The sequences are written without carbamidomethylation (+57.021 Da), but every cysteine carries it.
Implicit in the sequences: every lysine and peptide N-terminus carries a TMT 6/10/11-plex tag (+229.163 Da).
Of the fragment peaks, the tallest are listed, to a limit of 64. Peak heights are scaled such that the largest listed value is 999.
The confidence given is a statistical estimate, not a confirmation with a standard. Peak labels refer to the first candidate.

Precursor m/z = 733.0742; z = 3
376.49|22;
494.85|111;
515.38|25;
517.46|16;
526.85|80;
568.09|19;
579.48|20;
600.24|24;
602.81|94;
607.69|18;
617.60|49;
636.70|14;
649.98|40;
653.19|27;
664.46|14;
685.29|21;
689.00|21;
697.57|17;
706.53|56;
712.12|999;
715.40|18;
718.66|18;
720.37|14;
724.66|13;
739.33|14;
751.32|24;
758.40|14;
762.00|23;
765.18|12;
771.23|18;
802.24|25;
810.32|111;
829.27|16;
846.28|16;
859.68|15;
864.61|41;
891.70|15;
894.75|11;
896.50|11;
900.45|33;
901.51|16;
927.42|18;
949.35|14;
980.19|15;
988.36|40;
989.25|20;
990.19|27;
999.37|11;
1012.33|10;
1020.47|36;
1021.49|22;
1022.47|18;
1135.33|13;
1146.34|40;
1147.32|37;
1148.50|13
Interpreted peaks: y13++ (810.32) | y9 (900.45) | b10-H2O++ (762.00) | y9 isotope (901.51)
Proposed peptides:
  SM(ox)DKDFVAATIQAIGR: secure, 99%
Modifications: oxidation on M2
Formula: C90[13C]8H163N23[15N]2O29S
Theoretical neutral mass: 2196.1978 Da
Error: +1.3 ppm
Matched intensity: 7%
Bonds covered: 2 of 15
Protein: AP-3 complex subunit beta-2 (AP3B2, Q13367)
Species: Homo sapiens
Neutral mass: 2196.201 Da

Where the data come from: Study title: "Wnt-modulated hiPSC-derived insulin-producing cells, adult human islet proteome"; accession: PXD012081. Source organism: Homo sapiens. Conditions of this sample: run type: fraction series; material: hiPSC-derived pancreatic endocrine cells and adult pancreatic islets (mixed in TMT pool); extract: basic pH reversed-phase peptide fraction. For digestion, trypsin was used. Spectra were acquired by CID fragmentation; the instrument was Orbitrap Fusion. Expect fragment mass errors of up to 0.5 m/z.